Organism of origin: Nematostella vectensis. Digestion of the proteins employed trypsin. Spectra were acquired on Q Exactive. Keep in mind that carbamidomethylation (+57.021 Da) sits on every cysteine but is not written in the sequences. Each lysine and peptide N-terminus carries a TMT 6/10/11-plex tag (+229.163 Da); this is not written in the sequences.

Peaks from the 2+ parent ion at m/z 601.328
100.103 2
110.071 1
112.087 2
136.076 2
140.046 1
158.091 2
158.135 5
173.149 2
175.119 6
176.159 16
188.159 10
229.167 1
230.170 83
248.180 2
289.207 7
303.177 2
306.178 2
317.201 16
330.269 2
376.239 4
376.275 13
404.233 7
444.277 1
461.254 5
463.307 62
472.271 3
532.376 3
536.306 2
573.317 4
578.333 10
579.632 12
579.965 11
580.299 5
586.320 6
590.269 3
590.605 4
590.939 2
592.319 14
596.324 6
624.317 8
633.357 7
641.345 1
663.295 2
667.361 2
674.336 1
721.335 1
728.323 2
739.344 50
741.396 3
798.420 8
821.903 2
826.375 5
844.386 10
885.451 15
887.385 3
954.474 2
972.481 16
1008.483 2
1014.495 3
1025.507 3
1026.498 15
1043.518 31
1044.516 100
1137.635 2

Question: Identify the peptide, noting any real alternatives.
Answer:
1. SSGYDSK	0.99

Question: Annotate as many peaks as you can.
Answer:
m/z 376.275: y1 +K
m/z 463.307: y2 +S
m/z 578.333: y3 +D
m/z 741.396: y4 +Y
m/z 798.420: y5 +G
m/z 885.451: y6 +S
m/z 317.201: b1 +S
m/z 404.233: b2 +S
m/z 461.254: b3 +G
m/z 624.317: b4 +Y
m/z 739.344: b5 +D
m/z 826.375: b6 +S
m/z 721.335: b5-18
m/z 289.207: a1
m/z 376.239: a2
m/z 596.324: a4
m/z 592.319: precursor-18^2
m/z 136.076: imm Y
m/z 230.170: cleaved tag